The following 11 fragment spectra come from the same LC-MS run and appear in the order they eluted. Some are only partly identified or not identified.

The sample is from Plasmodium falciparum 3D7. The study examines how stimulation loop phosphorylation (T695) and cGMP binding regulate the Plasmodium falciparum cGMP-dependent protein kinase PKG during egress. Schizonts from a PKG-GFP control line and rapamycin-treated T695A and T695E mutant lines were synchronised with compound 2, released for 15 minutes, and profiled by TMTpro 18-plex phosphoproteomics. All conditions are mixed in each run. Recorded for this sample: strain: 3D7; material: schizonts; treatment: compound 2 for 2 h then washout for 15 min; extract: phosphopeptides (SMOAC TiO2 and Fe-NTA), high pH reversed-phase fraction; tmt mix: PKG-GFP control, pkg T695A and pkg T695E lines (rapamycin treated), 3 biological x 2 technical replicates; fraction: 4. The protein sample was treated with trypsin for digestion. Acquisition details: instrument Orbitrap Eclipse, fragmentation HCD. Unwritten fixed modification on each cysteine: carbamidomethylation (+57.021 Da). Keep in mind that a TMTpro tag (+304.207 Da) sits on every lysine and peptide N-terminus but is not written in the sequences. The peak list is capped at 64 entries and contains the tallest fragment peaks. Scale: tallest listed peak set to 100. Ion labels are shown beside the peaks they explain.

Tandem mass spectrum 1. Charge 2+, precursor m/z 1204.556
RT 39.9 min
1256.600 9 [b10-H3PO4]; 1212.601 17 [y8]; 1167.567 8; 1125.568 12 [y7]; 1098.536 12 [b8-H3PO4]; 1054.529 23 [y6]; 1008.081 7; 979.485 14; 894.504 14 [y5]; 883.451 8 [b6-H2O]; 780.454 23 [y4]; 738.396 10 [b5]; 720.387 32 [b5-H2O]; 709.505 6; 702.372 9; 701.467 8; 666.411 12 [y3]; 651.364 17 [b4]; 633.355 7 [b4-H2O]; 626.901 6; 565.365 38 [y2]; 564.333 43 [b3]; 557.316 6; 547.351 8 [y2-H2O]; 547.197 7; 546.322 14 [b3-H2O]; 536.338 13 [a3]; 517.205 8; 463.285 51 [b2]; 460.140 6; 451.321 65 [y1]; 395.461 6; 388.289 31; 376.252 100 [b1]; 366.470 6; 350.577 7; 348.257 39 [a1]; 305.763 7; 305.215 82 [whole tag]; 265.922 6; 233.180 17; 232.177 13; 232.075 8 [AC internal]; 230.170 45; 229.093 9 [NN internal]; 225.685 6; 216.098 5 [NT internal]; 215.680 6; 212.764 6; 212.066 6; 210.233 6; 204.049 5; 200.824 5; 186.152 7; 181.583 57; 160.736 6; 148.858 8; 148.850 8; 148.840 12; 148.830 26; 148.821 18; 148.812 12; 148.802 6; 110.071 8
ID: ASTSSYNT(+79.97)SACNNTNK (confidence 65%); or ASTSS(+79.97)YNTSACNNTNK (confidence 25%)

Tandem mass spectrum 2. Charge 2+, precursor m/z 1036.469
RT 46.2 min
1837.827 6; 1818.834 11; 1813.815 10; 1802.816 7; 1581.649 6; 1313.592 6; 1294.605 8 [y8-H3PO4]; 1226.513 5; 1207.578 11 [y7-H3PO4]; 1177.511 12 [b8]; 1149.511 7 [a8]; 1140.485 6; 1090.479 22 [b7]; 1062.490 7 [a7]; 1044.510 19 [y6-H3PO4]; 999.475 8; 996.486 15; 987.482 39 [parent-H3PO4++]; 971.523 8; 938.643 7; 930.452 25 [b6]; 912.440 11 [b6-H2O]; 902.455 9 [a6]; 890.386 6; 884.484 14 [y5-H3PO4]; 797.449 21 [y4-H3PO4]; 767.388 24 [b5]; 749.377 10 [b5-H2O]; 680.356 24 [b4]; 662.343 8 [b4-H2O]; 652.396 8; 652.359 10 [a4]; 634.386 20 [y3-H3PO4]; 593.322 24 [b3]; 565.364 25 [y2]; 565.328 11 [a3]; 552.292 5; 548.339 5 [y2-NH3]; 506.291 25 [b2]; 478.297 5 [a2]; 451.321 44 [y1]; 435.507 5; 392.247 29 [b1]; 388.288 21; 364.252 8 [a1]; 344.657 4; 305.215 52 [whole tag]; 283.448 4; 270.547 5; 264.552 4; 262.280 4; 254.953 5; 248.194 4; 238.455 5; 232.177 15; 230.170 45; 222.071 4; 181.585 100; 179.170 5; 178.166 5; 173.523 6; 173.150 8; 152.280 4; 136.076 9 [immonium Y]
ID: SNSSSYCSYS(+79.97)NK (confidence 98%)
Share of listed intensity explained: 59% | Residues whose order the peaks leave open: Y9-S10

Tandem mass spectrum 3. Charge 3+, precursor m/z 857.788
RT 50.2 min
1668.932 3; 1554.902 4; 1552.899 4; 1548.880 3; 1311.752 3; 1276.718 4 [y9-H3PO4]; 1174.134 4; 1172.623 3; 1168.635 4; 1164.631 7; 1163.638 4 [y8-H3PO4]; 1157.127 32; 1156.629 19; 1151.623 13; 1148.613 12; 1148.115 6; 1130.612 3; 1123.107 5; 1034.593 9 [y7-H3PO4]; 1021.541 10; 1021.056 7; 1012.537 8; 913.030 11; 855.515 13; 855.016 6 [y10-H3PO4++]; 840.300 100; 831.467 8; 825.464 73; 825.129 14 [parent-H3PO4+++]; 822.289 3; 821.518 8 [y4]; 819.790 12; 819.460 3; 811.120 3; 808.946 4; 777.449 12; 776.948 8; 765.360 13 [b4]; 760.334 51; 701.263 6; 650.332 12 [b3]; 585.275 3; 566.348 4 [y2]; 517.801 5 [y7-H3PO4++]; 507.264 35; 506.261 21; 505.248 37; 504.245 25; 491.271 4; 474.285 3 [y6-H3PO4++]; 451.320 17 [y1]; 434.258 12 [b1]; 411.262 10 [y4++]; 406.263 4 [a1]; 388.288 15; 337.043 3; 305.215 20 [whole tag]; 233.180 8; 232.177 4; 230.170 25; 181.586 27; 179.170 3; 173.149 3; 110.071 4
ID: ETDDKIESGS(+79.97)VRDK (confidence 95%)
Share of listed intensity explained: 18% | Residues whose order the peaks leave open: T2-D3, K5-S10, V11-R12

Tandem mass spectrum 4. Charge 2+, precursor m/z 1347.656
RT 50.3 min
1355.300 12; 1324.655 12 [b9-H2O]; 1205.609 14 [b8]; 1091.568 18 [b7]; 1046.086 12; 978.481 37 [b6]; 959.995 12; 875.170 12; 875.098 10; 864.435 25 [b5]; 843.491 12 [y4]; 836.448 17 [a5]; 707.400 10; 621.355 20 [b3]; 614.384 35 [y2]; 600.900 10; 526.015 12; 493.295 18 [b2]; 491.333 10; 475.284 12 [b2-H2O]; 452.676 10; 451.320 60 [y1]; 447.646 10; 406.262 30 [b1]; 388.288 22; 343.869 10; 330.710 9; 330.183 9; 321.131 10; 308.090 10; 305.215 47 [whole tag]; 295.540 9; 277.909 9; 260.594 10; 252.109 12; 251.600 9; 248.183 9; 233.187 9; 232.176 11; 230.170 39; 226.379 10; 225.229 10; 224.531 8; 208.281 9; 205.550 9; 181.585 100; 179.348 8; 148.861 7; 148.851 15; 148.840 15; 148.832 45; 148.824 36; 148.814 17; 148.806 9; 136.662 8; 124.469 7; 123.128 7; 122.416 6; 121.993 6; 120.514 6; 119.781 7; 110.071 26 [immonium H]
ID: TSQNENINHS(+79.97)LNDQTYK (confidence 98%)
Share of listed intensity explained: 37% | Residues whose order the peaks leave open: N4-E5, H9-D13, Q14-T15

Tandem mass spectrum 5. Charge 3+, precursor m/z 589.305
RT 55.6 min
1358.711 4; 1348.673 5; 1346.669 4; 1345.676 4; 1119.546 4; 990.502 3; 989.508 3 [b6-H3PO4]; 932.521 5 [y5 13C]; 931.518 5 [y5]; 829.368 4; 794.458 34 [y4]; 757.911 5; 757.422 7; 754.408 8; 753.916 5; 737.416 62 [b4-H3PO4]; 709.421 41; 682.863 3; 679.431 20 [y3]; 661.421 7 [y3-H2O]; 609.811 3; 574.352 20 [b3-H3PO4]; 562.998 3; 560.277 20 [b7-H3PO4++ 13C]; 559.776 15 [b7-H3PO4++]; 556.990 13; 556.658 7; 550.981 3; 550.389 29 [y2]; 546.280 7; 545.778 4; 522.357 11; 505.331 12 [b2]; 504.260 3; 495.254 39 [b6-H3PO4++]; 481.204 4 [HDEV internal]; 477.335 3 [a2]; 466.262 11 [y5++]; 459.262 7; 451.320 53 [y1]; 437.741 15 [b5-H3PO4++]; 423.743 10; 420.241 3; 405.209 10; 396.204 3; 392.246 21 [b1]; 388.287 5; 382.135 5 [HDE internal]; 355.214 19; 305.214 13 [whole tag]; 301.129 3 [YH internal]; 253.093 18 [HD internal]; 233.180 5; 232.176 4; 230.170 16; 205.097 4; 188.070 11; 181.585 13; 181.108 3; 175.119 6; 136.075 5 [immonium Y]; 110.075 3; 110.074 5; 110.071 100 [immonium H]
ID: SLS(+79.97)YHDEVK (confidence 99%)
Share of listed intensity explained: 65% | Residues whose order the peaks leave open: S3-Y4

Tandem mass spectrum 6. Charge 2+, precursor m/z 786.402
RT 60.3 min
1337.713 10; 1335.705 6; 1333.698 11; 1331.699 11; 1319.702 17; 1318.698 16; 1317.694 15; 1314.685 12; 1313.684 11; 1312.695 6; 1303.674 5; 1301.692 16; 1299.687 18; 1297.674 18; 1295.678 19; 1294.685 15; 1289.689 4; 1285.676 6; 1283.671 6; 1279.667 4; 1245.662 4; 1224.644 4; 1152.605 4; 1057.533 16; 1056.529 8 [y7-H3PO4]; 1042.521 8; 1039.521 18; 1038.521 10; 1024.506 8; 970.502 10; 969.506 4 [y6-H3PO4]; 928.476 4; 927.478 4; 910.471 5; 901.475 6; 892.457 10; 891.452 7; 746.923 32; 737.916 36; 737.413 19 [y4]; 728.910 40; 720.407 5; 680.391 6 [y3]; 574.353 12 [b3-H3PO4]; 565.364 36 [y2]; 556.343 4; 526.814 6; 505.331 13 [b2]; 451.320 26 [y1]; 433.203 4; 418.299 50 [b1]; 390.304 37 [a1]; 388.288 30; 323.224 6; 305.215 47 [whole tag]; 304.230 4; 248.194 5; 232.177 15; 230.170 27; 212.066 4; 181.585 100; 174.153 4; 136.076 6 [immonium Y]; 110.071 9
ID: ISS(+79.97)YGDNK (confidence 98%)
Share of listed intensity explained: 28% | Residues whose order the peaks leave open: S3-Y4

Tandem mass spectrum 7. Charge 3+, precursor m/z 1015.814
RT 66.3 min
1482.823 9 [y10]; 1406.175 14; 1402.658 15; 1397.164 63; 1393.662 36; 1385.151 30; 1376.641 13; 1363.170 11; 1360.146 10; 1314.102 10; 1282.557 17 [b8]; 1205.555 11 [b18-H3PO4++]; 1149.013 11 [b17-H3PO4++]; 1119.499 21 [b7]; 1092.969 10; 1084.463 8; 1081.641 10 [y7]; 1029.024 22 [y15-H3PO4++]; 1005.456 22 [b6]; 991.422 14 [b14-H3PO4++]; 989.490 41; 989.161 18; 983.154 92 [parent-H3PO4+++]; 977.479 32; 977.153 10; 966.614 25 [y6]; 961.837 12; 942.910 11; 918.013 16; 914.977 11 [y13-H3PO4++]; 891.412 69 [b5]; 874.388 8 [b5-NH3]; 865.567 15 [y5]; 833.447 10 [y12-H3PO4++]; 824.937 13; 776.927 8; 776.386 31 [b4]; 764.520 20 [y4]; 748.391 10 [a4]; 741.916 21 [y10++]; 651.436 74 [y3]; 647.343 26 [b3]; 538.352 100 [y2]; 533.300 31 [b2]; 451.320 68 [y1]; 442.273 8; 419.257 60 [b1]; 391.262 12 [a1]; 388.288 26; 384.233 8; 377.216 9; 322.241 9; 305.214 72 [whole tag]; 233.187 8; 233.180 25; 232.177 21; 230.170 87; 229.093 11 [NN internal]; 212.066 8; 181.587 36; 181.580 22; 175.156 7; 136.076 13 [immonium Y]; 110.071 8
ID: NNNEDNNYNS(+79.97)MNRDTTIISK (confidence 99%)
Share of listed intensity explained: 58% | Residues whose order the peaks leave open: N9-S10, M11-R13

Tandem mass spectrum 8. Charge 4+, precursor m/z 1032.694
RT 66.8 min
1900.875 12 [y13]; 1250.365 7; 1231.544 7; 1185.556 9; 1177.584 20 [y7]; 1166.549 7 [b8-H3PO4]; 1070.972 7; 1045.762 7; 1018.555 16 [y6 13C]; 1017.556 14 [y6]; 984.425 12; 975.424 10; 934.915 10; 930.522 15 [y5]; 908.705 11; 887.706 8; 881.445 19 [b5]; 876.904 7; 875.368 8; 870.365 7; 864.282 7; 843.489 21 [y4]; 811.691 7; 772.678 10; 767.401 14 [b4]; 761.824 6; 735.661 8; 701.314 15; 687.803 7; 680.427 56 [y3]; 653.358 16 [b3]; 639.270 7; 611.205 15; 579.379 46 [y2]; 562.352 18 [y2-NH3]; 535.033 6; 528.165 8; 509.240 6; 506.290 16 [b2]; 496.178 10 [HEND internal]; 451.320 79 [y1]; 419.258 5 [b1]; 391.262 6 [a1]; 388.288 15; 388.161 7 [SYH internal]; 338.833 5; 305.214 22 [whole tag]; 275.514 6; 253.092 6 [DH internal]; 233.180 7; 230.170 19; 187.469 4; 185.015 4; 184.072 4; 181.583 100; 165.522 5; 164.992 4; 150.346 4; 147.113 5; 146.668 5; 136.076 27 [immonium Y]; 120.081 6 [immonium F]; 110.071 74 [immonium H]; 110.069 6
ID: NSFNNTS(+79.97)DHDM(+15.99)NSLSYHENDDICSSYTQK (confidence 45%); or NSFNNT(+79.97)SDHDM(+15.99)NSLSYHENDDICSSYTQK (confidence 25%); or NSFNNTSDHDM(+15.99)NS(+79.97)LSYHENDDICSSYTQK (confidence 10%); or NSFNNTSDHDM(+15.99)NSLS(+79.97)YHENDDICSSYTQK (confidence 10%)

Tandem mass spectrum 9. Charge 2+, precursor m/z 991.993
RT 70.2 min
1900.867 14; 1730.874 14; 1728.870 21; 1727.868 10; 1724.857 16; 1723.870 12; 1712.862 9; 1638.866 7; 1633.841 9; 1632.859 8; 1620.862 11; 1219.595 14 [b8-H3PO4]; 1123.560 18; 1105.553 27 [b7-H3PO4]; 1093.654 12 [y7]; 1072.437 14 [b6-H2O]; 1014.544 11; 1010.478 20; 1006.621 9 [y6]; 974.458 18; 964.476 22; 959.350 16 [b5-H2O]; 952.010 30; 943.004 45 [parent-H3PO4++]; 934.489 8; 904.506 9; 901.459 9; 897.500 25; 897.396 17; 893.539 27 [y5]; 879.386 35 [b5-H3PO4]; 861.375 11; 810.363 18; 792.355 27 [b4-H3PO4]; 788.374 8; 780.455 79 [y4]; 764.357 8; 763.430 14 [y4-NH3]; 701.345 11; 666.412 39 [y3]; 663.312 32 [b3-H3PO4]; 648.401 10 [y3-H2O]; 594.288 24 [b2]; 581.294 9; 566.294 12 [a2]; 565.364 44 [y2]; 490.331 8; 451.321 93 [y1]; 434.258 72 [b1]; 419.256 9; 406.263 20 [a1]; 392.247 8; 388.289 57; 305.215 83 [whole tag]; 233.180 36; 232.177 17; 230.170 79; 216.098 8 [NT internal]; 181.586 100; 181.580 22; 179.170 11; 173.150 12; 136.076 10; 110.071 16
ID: ECS(+79.97)ESLINTNK (confidence 98%)
Share of listed intensity explained: 50% | Residues whose order the peaks leave open: S3-E4

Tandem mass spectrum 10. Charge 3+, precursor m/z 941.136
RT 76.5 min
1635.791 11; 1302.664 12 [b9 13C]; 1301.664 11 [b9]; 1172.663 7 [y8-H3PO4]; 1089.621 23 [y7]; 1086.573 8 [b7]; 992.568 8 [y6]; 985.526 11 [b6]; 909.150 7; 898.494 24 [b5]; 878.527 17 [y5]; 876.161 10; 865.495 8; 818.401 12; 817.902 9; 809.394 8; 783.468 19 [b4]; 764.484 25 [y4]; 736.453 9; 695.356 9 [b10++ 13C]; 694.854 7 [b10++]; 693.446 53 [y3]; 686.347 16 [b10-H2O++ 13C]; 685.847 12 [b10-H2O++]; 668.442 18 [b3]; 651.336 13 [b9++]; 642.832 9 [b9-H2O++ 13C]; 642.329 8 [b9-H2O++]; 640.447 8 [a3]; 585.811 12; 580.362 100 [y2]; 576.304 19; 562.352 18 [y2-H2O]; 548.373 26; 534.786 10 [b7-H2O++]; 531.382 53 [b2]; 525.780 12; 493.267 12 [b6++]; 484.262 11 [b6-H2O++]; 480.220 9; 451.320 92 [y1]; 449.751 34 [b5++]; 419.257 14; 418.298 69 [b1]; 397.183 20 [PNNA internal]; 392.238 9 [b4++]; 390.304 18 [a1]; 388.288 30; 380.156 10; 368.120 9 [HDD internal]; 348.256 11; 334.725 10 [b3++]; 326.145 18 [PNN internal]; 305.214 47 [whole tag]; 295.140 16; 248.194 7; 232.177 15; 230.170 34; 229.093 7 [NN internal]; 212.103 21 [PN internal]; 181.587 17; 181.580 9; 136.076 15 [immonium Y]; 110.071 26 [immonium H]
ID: IIHDDSTTNSYT(+79.97)PNNAIEK (confidence 65%); or IIHDDSTTNS(+79.97)YTPNNAIEK (confidence 15%); or IIHDDSTT(+79.97)NSYTPNNAIEK (confidence 5%); or IIHDDST(+79.97)TNSYTPNNAIEK (confidence 5%)

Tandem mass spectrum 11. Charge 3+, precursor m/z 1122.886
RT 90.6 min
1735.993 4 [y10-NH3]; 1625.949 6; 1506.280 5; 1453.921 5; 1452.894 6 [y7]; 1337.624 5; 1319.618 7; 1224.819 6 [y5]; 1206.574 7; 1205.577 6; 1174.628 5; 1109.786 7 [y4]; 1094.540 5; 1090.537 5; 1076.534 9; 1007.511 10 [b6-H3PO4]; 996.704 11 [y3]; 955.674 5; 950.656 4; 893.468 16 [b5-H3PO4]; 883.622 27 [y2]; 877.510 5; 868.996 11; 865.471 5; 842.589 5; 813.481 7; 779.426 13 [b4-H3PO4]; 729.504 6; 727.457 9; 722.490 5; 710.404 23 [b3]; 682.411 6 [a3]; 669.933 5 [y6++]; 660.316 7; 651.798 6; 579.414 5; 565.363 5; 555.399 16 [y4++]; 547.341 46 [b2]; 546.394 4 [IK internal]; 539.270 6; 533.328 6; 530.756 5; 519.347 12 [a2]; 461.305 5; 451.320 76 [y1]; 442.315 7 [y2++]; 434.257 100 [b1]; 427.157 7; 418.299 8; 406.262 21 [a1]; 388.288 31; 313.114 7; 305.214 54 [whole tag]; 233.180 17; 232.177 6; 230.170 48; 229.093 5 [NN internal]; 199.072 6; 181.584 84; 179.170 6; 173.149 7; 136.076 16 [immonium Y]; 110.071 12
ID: EIYS(+79.97)NNS(+79.97)ENVQGDNNDIIKK (confidence 99%)
Share of listed intensity explained: 54% | Residues whose order the peaks leave open: S4-D13